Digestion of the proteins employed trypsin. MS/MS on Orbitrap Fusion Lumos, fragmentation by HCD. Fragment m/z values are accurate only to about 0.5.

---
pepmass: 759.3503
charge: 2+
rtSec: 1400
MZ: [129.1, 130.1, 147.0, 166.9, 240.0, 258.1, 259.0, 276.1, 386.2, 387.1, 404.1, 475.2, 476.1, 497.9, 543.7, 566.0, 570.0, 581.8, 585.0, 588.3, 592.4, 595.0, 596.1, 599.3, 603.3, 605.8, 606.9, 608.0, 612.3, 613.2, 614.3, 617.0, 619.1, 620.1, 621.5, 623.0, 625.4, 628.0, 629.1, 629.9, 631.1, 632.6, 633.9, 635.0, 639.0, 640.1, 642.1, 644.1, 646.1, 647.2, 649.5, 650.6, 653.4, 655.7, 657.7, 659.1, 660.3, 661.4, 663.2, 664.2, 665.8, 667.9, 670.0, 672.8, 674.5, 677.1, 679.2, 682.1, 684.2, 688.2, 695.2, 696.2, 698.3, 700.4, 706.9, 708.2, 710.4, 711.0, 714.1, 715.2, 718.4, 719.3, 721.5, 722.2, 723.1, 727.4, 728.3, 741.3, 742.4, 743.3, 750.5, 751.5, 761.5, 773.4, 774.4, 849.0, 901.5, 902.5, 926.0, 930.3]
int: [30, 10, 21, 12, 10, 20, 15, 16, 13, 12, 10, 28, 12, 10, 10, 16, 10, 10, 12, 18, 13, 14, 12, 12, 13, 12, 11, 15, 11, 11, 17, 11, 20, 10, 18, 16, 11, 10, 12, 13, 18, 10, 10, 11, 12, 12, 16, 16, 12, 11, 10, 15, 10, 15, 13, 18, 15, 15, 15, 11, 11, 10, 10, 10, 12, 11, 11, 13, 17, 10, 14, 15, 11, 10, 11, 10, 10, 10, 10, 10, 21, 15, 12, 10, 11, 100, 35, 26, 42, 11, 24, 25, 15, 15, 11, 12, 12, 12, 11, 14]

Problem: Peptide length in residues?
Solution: 13 residues in total.

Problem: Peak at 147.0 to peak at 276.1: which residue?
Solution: The gap equals 129.1 and corresponds to glutamate (E), which has a residue mass of 129.0.

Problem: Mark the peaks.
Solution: y1 at 147.0, y2 at 276.1, y3 at 404.1, y4 at 475.2, y5 at 588.3, y7 at 773.4, y8 at 901.5, b2 at 259.0, b5 at 617.0, b8 at 930.3, y1-H2O at 129.1, y2-H2O at 258.1, y3-H2O at 386.2, precursor-H2O++ at 750.5, y4 iso1 at 476.1

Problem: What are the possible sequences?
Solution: [Gln->pyro-Glu]-QM[Oxidation]ENDKNAIAQEK
Match confidence: 0.99

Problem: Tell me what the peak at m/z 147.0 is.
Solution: That's y1 at m/z 147.0, in other words the last residue (K), charge 1+.

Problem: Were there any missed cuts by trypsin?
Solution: The number of missed sites is 1: after K6.

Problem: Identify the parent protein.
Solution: Rootletin-like coiled-coil domain-containing protein (A0A913X998), residues 802 to 814.